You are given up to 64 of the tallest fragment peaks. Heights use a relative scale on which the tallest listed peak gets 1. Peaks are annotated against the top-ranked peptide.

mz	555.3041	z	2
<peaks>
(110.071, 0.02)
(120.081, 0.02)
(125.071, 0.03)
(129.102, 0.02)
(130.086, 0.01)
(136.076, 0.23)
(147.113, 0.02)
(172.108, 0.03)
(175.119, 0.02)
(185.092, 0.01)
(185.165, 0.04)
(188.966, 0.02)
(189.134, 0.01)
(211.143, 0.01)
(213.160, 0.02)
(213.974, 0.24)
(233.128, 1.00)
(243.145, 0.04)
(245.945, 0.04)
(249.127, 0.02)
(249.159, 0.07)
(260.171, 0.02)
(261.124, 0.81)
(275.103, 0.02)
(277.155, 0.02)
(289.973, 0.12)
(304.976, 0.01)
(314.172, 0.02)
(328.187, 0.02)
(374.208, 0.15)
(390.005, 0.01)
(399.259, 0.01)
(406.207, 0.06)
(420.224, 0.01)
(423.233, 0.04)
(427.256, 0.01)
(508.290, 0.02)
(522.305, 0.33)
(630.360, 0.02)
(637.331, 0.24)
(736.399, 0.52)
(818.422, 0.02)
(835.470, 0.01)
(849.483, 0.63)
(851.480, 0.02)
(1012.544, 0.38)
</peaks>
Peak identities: 136.076: immonium Y, 172.108: y1-NH3, 185.165: internal IV-CO, 189.134: y1, 213.160: internal IV, 233.128: a2, 243.145: y2-NH3, 249.159: internal YI-CO, 260.171: y2, 261.124: b2, 277.155: internal YI, 314.172: internal VDV, 328.187: internal IVD, 374.208: b3, 406.207: y3-NH3, 423.233: y3, 427.256: internal IVDV, 522.305: y4, 637.331: y5, 736.399: y6, 849.483: y7, 1012.544: y8
Peptide matches: {"PYIVDVYAR[+14.0157]": "90%"}
Modifications: methylation on R9
Molecular formula: C53H80N12O14
Precursor error: +1.8 ppm
Share of listed intensity explained: 86%
Cleavages seen: 8 of 8
From protein: Enolase (eno, P37869)
Residues: 2-10
Protein's organism: Bacillus subtilis
Observed mass: 1108.594 Da
Order not fixed by the main ion series: none

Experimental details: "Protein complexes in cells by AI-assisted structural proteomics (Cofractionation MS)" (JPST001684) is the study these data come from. Sample source (organism): Bacillus subtilis subsp. subtilis str. 168. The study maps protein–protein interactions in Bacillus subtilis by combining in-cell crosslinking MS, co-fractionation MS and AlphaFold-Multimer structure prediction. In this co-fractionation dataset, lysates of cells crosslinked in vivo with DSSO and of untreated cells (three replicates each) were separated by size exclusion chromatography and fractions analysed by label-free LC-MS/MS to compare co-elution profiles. The proteins had been digested by trypsin. Spectrometer: Q Exactive.